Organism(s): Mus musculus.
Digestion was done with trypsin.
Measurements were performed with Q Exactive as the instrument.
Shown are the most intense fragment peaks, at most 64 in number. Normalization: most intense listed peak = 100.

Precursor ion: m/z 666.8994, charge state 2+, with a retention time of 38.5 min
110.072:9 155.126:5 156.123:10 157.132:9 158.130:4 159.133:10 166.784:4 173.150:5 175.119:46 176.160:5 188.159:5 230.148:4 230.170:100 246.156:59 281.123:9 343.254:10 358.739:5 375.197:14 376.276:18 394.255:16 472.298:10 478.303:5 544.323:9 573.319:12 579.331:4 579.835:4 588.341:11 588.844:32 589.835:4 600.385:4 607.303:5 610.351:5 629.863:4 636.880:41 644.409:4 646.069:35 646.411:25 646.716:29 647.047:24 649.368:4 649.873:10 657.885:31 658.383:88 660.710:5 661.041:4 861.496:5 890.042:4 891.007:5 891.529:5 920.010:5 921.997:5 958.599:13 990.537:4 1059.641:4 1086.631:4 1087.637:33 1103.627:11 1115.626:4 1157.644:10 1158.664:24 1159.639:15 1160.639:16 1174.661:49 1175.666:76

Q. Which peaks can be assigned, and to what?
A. y(1) = 175.12, cleaved tag = 230.17, y(2) = 246.16, b(1) = 343.25, y(3) = 375.20, b(2) = 472.30, b(5)++ = 544.32, b(6)++ = 579.84, precursor-H2O++ = 657.89, precursor-NH3++ = 658.38, y(5) = 861.50, b(4) = 958.60, y(6) = 990.54, a(5) = 1059.64, b(5) = 1087.64, b(6) = 1158.66

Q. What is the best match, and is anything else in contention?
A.
* [+229.1629]-LEK[+229.1629]EEAR: 85%

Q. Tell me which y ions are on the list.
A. y1, y2, y3, y5 and y6.

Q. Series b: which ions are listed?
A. b1, b2, b4, b5 and b6.

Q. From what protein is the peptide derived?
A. cAMP-dependent protein kinase type I-alpha regulatory subunit (Prkar1a, Q9DBC7), residues 57 to 63.

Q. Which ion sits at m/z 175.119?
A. Assignment for m/z 175.119: y(1), i.e. the last residue (R), charge 1+.